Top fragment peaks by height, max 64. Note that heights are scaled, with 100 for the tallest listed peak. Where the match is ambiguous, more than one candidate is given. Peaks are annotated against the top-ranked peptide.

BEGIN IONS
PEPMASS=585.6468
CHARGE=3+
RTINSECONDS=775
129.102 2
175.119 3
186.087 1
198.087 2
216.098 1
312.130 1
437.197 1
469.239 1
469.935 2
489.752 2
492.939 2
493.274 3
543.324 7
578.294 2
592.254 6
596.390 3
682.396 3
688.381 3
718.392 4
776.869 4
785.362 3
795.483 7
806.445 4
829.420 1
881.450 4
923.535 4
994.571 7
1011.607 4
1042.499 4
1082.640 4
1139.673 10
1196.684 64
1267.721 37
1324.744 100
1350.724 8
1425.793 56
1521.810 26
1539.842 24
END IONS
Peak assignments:
175.119: y1 +R
543.324: y5
1011.607: y9
1082.640: y10 +A
1139.673: y11 +G
1196.684: y12 +G
1267.721: y13 +A
1324.744: y14 +G
1425.793: y15 +T
1539.842: y16 +N
216.098: b3 +GSA
682.396: y6-NH3
795.483: y7-NH3
923.535: y8-NH3
994.571: y9-NH3
1521.810: y16-H2O
198.087: b3-H2O
312.130: b4-H2O
186.087: int(AN)
Candidate: GSANTGAGGAAQLRPVTAR
Estimated confidence: very strong
Modified residues: none | Molecular formula: C71H123N27O25 | Precursor error: +0.1 ppm | Backbone bonds with an ion: 10 of 18 | Protein: starch synthase (CHLRE_13g579582v5, A0A2K3D096) | Position in protein: 282-300

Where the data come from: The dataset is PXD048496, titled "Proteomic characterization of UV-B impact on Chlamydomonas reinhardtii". This sample is of Chlamydomonas reinhardtii origin. The sample was digested using trypsin. Run on Q Exactive HF.